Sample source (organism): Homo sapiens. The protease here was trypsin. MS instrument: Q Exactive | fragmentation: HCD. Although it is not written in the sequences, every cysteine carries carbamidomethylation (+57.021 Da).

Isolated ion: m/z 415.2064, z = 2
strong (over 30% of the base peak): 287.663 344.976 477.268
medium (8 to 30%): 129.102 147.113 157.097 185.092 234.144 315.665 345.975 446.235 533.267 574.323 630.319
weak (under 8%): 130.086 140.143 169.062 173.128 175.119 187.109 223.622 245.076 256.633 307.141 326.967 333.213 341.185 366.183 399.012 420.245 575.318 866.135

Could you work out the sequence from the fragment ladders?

Neutral precursor mass: 828.398 Da, from m/z 415.2064 at charge 2+.

Start at 19.018 (water plus a proton) and follow the y series from the C-terminus:
y1 147.113: +128.095 = K
y2 234.144: +87.031 = S
y3 333.213: +99.069 = V
y4 420.245: +87.032 = S
y5 477.268: +57.023 = G
y6 574.323: +97.055 = P
The last y ion falls 255.08 short of MH+, which corresponds to a stretch of undetermined residues

What the steps support is {255.08}PGSVSK; they leave the rest open.

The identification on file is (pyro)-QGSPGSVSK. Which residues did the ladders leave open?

Gap 255.08 -> (pyro)-QGS (255.086)
The whole peptide comes to 828.398 Da, against 828.398 measured.

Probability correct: 0.99
Matched peaks:
* 147.113 = y1
* 234.144 = y2
* 333.213 = y3
* 420.245 = y4
* 477.268 = y5
* 574.323 = y6
* 287.663 = y6 2+
* 169.062 = b2
* 129.102 = y1-H2O
* 130.086 = y1-NH3
* 341.185 = internal-PGSV